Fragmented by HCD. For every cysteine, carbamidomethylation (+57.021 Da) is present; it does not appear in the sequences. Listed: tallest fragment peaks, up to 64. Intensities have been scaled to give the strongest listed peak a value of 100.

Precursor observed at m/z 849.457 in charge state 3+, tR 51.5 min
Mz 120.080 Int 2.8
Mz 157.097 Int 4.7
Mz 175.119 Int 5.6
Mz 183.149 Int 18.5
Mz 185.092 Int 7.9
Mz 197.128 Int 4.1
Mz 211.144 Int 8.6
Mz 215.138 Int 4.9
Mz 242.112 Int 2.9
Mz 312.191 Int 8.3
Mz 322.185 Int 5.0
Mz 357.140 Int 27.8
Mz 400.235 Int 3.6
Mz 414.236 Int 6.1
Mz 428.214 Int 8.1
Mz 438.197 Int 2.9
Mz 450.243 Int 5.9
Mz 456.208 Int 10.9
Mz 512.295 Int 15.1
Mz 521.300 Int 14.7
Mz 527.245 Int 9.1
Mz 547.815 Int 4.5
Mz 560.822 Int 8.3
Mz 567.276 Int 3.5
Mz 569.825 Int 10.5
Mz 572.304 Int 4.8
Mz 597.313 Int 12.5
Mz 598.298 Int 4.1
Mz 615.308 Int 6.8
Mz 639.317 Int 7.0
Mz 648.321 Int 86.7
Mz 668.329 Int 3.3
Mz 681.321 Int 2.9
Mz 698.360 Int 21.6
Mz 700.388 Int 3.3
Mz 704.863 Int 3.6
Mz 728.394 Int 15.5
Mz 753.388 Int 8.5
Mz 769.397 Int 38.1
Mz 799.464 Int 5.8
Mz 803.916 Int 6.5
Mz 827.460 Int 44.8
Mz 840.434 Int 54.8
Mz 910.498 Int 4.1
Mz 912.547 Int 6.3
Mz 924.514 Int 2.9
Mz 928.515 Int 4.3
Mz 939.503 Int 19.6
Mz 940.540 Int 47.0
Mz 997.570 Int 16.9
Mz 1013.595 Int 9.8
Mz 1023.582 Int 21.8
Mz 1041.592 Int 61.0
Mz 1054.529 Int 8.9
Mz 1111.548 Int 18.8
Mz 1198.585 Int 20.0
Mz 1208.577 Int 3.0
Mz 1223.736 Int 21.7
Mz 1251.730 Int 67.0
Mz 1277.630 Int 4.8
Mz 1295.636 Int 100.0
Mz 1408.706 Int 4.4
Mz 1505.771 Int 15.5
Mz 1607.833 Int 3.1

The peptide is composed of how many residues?
Length: 23 residues.

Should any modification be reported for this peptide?
Nope.

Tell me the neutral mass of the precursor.
The neutral mass is 2545.349 Da, from (m/z − 1.00728) × 3.

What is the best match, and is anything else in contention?
SLREELVITPLPSGDVAATFQFR (99%)

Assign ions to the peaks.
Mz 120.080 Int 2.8 [imm. F]
Mz 157.097 Int 4.7 [int(PS-CO)]
Mz 175.119 Int 5.6 [y1]
Mz 183.149 Int 18.5 [int(PL-CO)]
Mz 185.092 Int 7.9 [int(PS)]
Mz 197.128 Int 4.1 [int(IT-H2O)]
Mz 211.144 Int 8.6 [int(PL)]
Mz 215.138 Int 4.9 [int(IT)]
Mz 242.112 Int 2.9 [int(PSG)]
Mz 312.191 Int 8.3 [int(ITP)]
Mz 322.185 Int 5.0 [y2]
Mz 357.140 Int 27.8 [int(PSGD)]
Mz 400.235 Int 3.6 [unknown]
Mz 414.236 Int 6.1 [b7(2+)]
Mz 428.214 Int 8.1 [unknown]
Mz 438.197 Int 2.9 [unknown]
Mz 450.243 Int 5.9 [y3]
Mz 456.208 Int 10.9 [int(PSGDV)]
Mz 512.295 Int 15.1 [b9-H2O(2+)]
Mz 521.300 Int 14.7 [b9(2+)]
Mz 527.245 Int 9.1 [int(PSGDVA)]
Mz 547.815 Int 4.5 [unknown]
Mz 560.822 Int 8.3 [b10-H2O(2+)]
Mz 567.276 Int 3.5 [int(PLPSGD)]
Mz 569.825 Int 10.5 [b10(2+)]
Mz 572.304 Int 4.8 [unknown]
Mz 597.313 Int 12.5 [y4]
Mz 598.298 Int 4.1 [unknown]
Mz 615.308 Int 6.8 [b5]
Mz 639.317 Int 7.0 [y12-H2O(2+)]
Mz 648.321 Int 86.7 [y12(2+)]
Mz 668.329 Int 3.3 [unknown]
Mz 681.321 Int 2.9 [unknown]
Mz 698.360 Int 21.6 [y5]
Mz 700.388 Int 3.3 [unknown]
Mz 704.863 Int 3.6 [y13(2+)]
Mz 728.394 Int 15.5 [b6]
Mz 753.388 Int 8.5 [y14(2+)]
Mz 769.397 Int 38.1 [y6]
Mz 799.464 Int 5.8 [a7]
Mz 803.916 Int 6.5 [y15(2+)]
Mz 827.460 Int 44.8 [b7]
Mz 840.434 Int 54.8 [y7]
Mz 910.498 Int 4.1 [unknown]
Mz 912.547 Int 6.3 [a8]
Mz 924.514 Int 2.9 [unknown]
Mz 928.515 Int 4.3 [unknown]
Mz 939.503 Int 19.6 [y8]
Mz 940.540 Int 47.0 [b8]
Mz 997.570 Int 16.9 [unknown]
Mz 1013.595 Int 9.8 [a9]
Mz 1023.582 Int 21.8 [b9-H2O]
Mz 1041.592 Int 61.0 [b9]
Mz 1054.529 Int 8.9 [y9]
Mz 1111.548 Int 18.8 [y10]
Mz 1198.585 Int 20.0 [y11]
Mz 1208.577 Int 3.0 [unknown]
Mz 1223.736 Int 21.7 [a11]
Mz 1251.730 Int 67.0 [b11]
Mz 1277.630 Int 4.8 [y12-H2O]
Mz 1295.636 Int 100.0 [y12]
Mz 1408.706 Int 4.4 [y13]
Mz 1505.771 Int 15.5 [y14]
Mz 1607.833 Int 3.1 [unknown]

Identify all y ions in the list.
y1, y2, y3, y4, y5, y6, y7, y8, y9, y10, y11, y12, y13, y14 and y15.

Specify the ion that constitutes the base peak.
m/z: 1295.636 | Ion: y12 | Description: the last 12 residues (PSGDVAATFQFR), charge 1+